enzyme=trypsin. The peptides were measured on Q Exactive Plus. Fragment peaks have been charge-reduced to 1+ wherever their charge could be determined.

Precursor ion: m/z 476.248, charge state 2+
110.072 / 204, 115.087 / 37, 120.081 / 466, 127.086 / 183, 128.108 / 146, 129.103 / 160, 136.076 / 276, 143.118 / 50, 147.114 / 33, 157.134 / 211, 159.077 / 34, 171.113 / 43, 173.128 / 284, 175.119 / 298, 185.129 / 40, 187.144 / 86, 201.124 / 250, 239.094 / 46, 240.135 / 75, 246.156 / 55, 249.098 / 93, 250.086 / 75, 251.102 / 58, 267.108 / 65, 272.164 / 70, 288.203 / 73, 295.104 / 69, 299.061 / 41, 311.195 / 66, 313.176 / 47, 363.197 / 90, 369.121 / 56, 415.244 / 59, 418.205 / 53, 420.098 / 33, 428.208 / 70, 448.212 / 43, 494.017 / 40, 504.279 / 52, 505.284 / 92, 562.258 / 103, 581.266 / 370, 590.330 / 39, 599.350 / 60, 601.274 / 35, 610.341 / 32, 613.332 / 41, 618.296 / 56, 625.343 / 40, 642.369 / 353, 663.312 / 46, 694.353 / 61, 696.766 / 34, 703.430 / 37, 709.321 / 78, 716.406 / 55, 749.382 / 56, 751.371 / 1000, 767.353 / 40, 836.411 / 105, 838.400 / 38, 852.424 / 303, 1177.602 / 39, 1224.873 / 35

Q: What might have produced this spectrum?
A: VTGLYENR
Certainty: firm

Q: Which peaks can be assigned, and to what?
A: immonium Y at 136.076; int GL-CO at 143.118; int TG at 159.077; int GL at 171.113; a2+ at 173.128; y1+ at 175.119; b2+ at 201.124; b3-H2O+ at 240.135; y3+ at 418.205; y4+ at 581.266; y5+ at 694.353; y6+ at 751.371; y7+ at 852.424

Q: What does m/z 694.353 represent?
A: The ion observed at m/z 694.353 is y5+. It represents the last 5 residues (LYENR), charge 1+.

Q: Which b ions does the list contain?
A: b2.

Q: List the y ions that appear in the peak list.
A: y1, y3, y4, y5, y6 and y7.